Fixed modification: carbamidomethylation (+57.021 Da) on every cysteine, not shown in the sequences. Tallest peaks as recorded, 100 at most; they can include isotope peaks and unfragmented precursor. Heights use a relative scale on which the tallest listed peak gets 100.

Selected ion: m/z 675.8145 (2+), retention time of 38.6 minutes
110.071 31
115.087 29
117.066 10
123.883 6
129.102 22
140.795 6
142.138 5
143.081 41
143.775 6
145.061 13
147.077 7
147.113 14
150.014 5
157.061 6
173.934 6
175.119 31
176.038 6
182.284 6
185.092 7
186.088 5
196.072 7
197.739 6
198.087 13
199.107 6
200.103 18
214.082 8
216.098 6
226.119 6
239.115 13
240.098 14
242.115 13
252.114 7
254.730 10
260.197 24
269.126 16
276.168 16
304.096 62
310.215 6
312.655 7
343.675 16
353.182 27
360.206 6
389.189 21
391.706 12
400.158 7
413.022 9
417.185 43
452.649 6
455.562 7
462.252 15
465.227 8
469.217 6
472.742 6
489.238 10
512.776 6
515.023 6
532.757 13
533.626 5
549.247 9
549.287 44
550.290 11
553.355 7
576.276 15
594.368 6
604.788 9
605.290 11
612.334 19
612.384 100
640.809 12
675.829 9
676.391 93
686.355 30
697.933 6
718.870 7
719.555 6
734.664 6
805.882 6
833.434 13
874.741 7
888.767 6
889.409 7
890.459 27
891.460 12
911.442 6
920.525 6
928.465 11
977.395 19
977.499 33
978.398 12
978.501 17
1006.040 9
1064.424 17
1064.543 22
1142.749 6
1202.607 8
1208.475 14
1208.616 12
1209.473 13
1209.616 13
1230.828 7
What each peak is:
mz,ion
175.119,y1
276.168,y2
462.252,y3
549.287,y4
686.355,y5
489.238,y8++
532.757,y9++
576.276,y10++
604.788,y11++
143.081,b2
200.103,b3
269.126,b4-H2O
115.087,a2
198.087,internal AGS-H2O
216.098,internal AGS
110.071,imm(H)
550.290,y4 13C
605.290,y11++ 13C
Candidates:
1. AAGSSSGFHSWTR	firm
Modifications: none
Elemental formula: C58H83N19O19
Precursor mass error: +2.4 ppm
Share of listed intensity explained: 25%
From protein: Neurofilament heavy polypeptide (NEFH, P12036)
Position in protein: 40-52

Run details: The sample was prepared from Homo sapiens. The sample: clinical group: histologically normal; time: adult; material: frontal cortex; extract: basic reversed-phase peptide fractionation; method: basic reversed-phase fractionation, LTQ Orbitrap Elite; fraction: 17. Fragmentation used: HCD.